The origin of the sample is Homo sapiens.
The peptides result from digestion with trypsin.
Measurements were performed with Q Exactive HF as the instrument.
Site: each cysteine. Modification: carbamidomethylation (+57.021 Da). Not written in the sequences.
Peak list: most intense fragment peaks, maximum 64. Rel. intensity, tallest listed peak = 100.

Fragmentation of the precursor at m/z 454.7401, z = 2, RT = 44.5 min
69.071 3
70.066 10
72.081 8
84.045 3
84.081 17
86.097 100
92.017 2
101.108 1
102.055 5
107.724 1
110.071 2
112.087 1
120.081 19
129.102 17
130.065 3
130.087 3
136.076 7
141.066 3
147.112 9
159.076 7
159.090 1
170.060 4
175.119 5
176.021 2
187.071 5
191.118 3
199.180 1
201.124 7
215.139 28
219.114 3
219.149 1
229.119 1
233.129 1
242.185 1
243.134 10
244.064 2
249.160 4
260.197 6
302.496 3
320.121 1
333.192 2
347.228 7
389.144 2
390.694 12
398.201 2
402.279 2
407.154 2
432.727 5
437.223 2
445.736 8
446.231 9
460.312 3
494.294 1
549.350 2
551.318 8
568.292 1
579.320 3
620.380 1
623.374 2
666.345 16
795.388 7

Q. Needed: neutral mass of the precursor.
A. Subtract 1.00728 from the m/z and multiply the result by 2: 907.466 Da.

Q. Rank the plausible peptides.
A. IEDGFSLK (very high)

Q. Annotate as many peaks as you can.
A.
m/z 86.097: immonium L/I
m/z 215.139: a2
m/z 120.081: immonium F
m/z 129.102: y1-H2O
m/z 84.081: immonium K-NH3
m/z 666.345: y6
m/z 243.134: b2
m/z 147.112: y1
m/z 551.318: y5
m/z 445.736: prec-H2O^2+
m/z 201.124: int SL
m/z 347.228: y3
m/z 795.388: y7
m/z 260.197: y2
m/z 102.055: immonium E
m/z 84.045: immonium E-H2O
m/z 130.087: y1-NH3
m/z 398.201: y7^2+
m/z 407.154: int DGFS
m/z 242.185: y2-H2O
m/z 494.294: y4
m/z 101.108: immonium K

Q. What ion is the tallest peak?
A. Identity of m/z 86.097: immonium L/I - the immonium ion of leucine or isoleucine.

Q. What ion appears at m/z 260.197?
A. Assignment for m/z 260.197: y2, i.e. the last 2 residues (LK), charge 1+.

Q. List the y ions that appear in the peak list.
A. y1, y2, y3, y4, y5, y6 and y7.